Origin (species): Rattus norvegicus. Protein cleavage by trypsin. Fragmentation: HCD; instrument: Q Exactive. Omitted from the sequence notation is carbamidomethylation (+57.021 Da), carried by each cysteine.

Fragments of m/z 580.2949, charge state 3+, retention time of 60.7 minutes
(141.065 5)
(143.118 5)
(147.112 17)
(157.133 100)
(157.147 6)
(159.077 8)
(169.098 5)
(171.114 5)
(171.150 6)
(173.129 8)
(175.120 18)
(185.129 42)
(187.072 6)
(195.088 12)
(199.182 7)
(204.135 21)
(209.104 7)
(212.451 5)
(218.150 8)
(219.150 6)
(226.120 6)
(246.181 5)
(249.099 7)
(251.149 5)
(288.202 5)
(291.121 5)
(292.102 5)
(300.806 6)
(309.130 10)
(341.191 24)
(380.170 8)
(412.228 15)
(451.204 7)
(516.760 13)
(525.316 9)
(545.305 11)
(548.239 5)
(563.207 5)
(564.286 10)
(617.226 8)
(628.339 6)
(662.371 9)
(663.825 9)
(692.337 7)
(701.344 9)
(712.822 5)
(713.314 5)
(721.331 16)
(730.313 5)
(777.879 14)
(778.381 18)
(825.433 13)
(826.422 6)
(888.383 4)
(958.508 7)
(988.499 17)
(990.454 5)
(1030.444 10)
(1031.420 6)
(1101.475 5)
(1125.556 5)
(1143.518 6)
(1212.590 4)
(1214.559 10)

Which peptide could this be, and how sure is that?
ALLN(deam)NSHYYHLAHGK
Match confidence: 85%
Next best: ALLNN(deam)SHYYHLAHGK (10%)
The doubt is over which residue is modified.

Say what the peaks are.
147.112,y1
157.133,a2
185.129,b2
195.088,internal HG
204.135,y2
209.104,internal AH
251.149,internal HL
341.191,y3
412.228,y4
525.316,y5
662.371,y6
663.825,y11++
712.822,y12-NH3++
721.331,y12++
777.879,y13++
778.381,y13++ isotope
825.433,y7
988.499,y8
1125.556,y9
1212.590,y10
1214.559,b10

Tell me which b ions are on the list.
b2 and b10.